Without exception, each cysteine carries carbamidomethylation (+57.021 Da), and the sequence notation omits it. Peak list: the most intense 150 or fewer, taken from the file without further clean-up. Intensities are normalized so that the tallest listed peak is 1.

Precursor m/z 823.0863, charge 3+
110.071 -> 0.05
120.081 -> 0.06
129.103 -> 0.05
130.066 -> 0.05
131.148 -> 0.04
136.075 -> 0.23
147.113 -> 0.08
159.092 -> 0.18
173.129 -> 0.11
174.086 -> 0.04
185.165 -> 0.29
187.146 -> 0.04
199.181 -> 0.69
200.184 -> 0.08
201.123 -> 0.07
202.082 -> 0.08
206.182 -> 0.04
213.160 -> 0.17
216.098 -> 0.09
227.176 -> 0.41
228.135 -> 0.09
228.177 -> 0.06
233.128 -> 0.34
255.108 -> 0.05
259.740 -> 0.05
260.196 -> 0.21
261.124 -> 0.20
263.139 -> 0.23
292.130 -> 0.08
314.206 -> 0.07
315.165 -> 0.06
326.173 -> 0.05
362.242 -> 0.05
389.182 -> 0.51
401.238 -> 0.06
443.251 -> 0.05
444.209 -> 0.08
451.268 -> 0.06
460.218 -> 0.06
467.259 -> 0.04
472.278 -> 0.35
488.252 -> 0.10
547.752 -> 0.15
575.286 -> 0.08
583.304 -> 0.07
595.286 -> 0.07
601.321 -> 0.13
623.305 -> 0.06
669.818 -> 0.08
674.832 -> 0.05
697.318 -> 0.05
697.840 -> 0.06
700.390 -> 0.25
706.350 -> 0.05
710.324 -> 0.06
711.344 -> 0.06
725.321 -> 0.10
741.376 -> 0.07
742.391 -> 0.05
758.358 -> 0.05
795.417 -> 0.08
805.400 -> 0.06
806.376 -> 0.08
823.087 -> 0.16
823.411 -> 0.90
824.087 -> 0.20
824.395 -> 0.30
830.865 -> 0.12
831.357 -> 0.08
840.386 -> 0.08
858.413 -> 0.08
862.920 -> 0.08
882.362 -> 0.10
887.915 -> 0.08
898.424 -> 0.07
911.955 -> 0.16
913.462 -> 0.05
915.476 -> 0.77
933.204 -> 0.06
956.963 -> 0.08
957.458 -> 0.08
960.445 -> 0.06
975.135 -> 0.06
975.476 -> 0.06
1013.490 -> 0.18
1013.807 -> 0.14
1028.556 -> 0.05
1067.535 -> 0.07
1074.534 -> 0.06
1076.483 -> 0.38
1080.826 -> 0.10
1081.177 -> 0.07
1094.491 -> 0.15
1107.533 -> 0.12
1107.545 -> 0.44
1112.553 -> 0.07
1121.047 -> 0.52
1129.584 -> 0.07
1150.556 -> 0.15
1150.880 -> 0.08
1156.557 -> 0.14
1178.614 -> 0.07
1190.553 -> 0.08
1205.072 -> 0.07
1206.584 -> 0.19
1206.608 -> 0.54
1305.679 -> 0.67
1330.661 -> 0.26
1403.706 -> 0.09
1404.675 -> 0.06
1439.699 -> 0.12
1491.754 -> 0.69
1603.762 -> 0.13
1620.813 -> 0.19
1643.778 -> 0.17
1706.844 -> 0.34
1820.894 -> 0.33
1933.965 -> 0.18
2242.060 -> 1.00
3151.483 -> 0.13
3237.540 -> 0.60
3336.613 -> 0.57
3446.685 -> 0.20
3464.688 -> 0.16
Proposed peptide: LLSEIEEHLNCTISQVEPDIK - 0.99
PTMs: only the fixed ones | Theoretical neutral mass: 2466.2312 Da | Mass error: +2.4 ppm | Matched intensity: 23% | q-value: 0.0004 | Protein match: ATP-dependent RNA helicase DDX1 (DDX1, Q92499) | Neutral mass: 2466.237 Da | Residues the ladder does not order: I5-L9, S14-Q15, P18-D19
Peak annotations:
y1 +K 147.113
y2 +I 260.196
y4 +PD 472.278
y5 +E 601.321
y6 +V 700.390
y8 +SQ 915.476
y9 +I 1028.556
y12 +NCT 1403.706
y19^2 1121.047
b2 +LL 227.176
b3 +S 314.206
b4 +E 443.251
b10 1178.614
b11^2 +C 669.818
b12 +T 1439.699
y1-18 129.103
y5-18 583.304
b12-18^2 711.344
a2 199.181
precursor^3 823.087
internal-SQV 315.165
internal-VEP 326.173
internal-SQVE 444.209
imm(H) 110.071
a2 isotope 200.184
b2 isotope 228.177

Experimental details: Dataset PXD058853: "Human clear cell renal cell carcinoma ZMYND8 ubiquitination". The sample originates from Homo sapiens. Conditions of this sample: strain: HEK293T; material: cell lysate immunoprecipitate; genotype: overexpression of tagged ZMYND8, ubiquitin and SPOP. The proteins were cleaved with trypsin. Acquired on LTQ Orbitrap Elite. The peak lists were processed by MaxQuant, which moves fragments of known charge to their 1+ m/z.